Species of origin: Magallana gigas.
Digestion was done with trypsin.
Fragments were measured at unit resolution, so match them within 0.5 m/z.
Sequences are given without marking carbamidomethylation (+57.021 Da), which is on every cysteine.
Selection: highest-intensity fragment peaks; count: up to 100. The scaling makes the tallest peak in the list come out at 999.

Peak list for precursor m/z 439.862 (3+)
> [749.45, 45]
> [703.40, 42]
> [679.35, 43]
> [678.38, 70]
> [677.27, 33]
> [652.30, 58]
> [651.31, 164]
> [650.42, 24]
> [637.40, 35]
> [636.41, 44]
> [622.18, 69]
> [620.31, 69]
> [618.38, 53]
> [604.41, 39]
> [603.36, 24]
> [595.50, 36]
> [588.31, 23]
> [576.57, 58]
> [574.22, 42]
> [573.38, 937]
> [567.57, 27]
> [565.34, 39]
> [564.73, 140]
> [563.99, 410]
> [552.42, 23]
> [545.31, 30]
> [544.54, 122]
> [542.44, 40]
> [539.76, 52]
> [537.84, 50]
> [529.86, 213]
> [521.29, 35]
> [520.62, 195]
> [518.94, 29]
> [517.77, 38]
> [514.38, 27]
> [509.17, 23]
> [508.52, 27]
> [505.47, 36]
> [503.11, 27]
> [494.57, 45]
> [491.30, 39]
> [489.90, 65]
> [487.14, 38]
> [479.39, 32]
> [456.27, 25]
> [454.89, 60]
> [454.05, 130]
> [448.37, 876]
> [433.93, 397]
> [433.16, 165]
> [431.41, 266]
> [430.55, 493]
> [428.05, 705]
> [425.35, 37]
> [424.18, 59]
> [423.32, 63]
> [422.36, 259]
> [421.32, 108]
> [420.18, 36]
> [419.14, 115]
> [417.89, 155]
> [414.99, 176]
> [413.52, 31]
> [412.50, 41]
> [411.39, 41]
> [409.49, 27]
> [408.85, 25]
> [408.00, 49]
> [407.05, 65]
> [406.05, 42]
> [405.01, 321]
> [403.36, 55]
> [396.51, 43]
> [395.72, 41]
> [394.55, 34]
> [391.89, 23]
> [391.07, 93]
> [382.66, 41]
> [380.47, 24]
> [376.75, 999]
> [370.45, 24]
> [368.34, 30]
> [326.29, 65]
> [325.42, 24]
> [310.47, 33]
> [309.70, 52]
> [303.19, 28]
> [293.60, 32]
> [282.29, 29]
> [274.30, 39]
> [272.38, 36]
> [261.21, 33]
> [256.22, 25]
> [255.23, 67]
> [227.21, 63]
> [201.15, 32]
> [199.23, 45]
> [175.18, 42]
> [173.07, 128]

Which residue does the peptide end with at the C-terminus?
Arginine (R)

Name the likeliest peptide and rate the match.
GDSYNYAKEDR
ID confidence: 99%

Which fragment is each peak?
173.07,b2
175.18,y1
391.07,y6(2+)
433.93,p-H2O(3+)
448.37,y7(2+)
529.86,y8(2+)
573.38,y9(2+)
618.38,y5

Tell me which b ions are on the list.
b2.